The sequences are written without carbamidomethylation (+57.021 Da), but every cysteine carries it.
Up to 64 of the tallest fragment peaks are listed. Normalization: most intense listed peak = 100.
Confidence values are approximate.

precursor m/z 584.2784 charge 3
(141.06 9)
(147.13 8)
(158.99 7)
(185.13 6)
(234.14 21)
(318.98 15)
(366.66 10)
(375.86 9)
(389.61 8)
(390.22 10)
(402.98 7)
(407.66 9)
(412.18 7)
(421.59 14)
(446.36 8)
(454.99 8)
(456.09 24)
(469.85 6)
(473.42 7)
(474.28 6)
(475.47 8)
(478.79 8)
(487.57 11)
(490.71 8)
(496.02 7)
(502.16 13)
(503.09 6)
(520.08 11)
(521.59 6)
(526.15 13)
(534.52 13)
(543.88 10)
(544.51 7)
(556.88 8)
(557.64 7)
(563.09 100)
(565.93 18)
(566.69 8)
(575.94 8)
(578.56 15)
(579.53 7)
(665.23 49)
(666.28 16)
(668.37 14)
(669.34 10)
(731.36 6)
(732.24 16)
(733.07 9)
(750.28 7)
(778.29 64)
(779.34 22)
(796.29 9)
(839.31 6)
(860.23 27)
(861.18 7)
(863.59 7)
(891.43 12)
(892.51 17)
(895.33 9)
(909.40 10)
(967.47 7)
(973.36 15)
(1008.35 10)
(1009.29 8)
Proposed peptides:
- RSEEYILQM(+15.99)EHGSR [99%]
Mods: oxidation on M9 | Calculated monoisotopic mass: 1749.8104 Da | Error: +1.7 ppm | Matched intensity: 44% | Bond coverage: 7 of 13 | Species: Filifactor alocis
Peak assignments: 318.98 (y3) | 366.66 (y6++) | 389.61 (b6++) | 421.59 (y7-H2O++) | 446.36 (b7++) | 456.09 (y4) | 487.57 (y8++) | 502.16 (b4) | 543.88 (y9++) | 578.56 (precursor-H2O+++) | 665.23 (b5) | 666.28 (b5 isotope) | 732.24 (y6) | 733.07 (y6 isotope) | 750.28 (a6) | 778.29 (b6) | 779.34 (b6 isotope) | 860.23 (y7) | 861.18 (y7 isotope) | 891.43 (b7) | 973.36 (y8)

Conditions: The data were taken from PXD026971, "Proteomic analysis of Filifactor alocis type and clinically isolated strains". The sample was obtained from Filifactor alocis. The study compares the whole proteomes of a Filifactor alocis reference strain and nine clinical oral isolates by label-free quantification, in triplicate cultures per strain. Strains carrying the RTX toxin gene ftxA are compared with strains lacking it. Sample conditions: material: cells; medium: fastidious anaerobe agar; time: 3 days; extract: tryptic digest (PreOmics iST). Digestion enzyme: trypsin. The fragmentation method was HCD, and the measurements were made on Orbitrap Fusion. The fragment scans are low resolution (about ±0.5 m/z).